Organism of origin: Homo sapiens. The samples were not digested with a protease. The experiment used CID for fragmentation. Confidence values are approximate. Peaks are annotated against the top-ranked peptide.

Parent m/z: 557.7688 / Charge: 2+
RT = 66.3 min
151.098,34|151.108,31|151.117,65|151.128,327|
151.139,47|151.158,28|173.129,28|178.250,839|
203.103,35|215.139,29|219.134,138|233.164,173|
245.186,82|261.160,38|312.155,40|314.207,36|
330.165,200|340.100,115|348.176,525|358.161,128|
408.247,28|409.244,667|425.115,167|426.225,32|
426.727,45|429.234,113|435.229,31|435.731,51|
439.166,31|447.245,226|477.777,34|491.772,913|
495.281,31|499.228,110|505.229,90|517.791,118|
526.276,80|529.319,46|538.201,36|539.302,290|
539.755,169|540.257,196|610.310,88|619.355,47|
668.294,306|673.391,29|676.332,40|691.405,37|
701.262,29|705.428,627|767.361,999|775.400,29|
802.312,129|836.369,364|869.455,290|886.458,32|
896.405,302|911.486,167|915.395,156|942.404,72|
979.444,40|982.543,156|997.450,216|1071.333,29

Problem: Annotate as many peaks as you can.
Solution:
ion	m/z
y2	219.134
a2	233.164
b2	261.160
y3-H2O	330.165
y3	348.176
internal IDE	358.161
y4-H2O	429.234
y4	447.245
b4	505.229
y5	610.310
b5	668.294
b6	767.361
y7-H2O	836.369
b7	896.405
b8-H2O	979.444
b8	997.450

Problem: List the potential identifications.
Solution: FIDEYVETV
Probability correct: 0.99

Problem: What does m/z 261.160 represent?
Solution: The ion observed at m/z 261.160 is b2. It represents the first 2 residues (FI), charge 1+.

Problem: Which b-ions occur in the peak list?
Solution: b2, b4, b5, b6, b7 and b8.

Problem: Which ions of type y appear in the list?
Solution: y2, y3, y4 and y5.

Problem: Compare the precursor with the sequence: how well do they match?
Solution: The error is 0.0 ppm relative to the theoretical m/z of 557.7688.